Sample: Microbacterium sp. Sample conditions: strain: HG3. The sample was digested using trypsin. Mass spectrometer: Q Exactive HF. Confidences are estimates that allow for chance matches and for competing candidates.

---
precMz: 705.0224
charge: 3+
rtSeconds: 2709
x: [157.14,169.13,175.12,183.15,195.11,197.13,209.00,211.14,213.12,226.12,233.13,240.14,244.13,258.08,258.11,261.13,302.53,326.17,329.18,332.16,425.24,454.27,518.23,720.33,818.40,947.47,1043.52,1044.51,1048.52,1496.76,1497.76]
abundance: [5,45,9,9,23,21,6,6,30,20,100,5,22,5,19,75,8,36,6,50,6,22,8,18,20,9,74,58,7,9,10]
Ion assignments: 175.12 (y1+ +R), 818.40 (y7+), 1043.52 (y9+ +PQ), 1496.76 (y13+), 261.13 (b2+ +M[Oxidation]L), 332.16 (b3+ +A), 518.23 (b5+ +AD), 197.13 (b2-CH4SO+), 233.13 (a2+), 183.15 (int. PL-CO), 211.14 (int. PL), 226.12 (int. PQ), 244.13 (int. DK), 258.11 (int. AAD), 326.17 (int. PLD), 425.24 (int. DVPL), 454.27 (int. PLDK), 1497.76 (y13+ iso1)
Candidates: {"M[Oxidation]LAADVPLDKPQSEAELNR": "good"}
Modifications: oxidation on M1
Calculated monoisotopic mass: 2112.0521 Da
Share of listed intensity explained: 70%
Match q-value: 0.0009
Precursor neutral mass: 2112.045 Da
Order taken from the database: M1-L2, A4-D5, P7-K10, P11-Q12, S13-N18